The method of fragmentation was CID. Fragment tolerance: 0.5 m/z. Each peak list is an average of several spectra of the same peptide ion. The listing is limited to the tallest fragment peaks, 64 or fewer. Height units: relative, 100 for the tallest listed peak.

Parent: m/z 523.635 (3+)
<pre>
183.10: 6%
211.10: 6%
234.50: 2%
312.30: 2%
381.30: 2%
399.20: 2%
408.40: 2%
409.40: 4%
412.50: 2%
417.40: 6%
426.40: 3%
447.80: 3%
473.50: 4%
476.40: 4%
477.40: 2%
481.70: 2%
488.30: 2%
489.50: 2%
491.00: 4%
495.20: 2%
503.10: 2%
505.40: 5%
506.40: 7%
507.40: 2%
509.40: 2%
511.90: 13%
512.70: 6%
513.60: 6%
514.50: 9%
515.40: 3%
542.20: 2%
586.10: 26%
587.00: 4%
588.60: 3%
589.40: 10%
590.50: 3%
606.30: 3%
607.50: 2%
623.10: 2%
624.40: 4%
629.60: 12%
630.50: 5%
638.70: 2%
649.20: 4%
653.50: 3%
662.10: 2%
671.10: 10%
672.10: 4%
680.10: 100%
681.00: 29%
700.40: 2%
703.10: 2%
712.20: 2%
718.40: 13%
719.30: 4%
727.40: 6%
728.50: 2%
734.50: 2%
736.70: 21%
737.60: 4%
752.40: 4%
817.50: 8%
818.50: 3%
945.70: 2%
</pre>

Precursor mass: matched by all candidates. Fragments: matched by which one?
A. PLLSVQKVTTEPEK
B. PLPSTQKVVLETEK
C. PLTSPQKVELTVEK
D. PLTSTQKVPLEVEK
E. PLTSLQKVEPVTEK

C
Number of matched b and y ions: 6 for A, 13 for B, 19 for C, 9 for D and 10 for E.

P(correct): 99%
Marked peaks:
mz,ion
476.40,y4
589.40,y5
718.40,y6
817.50,y7
409.40,y7 2+
473.50,y8 2+
586.10,y10 2+
629.60,y11 2+
680.10,y12 2+
736.70,y13 2+
211.10,b2
312.30,b3
624.40,b6
752.40,b7
426.40,b8 2+
671.10,y12-H2O 2+
381.30,b4-H2O
183.10,a2
477.40,y4 13C
590.50,y5 13C
719.30,y6 13C
818.50,y7 13C